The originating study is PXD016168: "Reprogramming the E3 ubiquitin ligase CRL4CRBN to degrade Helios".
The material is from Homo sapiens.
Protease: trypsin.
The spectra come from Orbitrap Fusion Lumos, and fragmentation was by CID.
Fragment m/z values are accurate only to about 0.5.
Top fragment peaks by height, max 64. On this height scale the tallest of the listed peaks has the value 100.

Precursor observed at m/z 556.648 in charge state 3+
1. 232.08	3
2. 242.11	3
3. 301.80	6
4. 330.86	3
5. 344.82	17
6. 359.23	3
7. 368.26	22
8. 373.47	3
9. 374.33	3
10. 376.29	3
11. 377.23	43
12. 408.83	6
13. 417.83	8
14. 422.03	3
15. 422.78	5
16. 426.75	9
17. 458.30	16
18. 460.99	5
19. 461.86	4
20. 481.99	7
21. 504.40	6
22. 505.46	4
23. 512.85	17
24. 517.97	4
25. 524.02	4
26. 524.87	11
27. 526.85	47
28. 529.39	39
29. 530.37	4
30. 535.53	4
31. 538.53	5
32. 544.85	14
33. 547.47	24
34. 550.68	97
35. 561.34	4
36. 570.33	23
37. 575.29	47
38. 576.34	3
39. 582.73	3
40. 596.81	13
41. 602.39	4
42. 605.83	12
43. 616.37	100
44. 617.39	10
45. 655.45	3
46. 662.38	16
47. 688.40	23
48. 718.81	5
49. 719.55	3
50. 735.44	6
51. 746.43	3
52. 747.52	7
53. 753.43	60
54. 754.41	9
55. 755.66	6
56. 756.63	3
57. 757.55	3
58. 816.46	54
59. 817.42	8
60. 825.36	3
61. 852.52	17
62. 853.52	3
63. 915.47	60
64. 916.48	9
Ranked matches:
  [+229.1629]-ESELQVHSALLGR | 0.99
Mods: a TMT 6/10/11-plex tag on the N-terminus
Bonds covered: 11 of 12
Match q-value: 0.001
Taxon: Homo sapiens
Fragment assignments: y2 at 232.08, y4 at 458.30, y5 at 529.39, y6 at 616.37, y7 at 753.43, y7^2+ at 377.23, y8 at 852.52, y8^2+ at 426.75, y10^2+ at 547.47, y12^2+ at 655.45, b1 at 359.23, b3 at 575.29, b4 at 688.40, b4^2+ at 344.82, b5 at 816.46, b6 at 915.47, b7^2+ at 526.85, b8^2+ at 570.33, b9^2+ at 605.83, b10^2+ at 662.38, b12^2+ at 747.52, y7-18 at 735.44, y7-18^2+ at 368.26, b9-18^2+ at 596.81, precursor-18^3+ at 550.68, y5 isotope at 530.37, b3 isotope at 576.34, y6 isotope at 617.39, y7 isotope at 754.41, b5 isotope at 817.42, y8 isotope at 853.52, b6 isotope at 916.48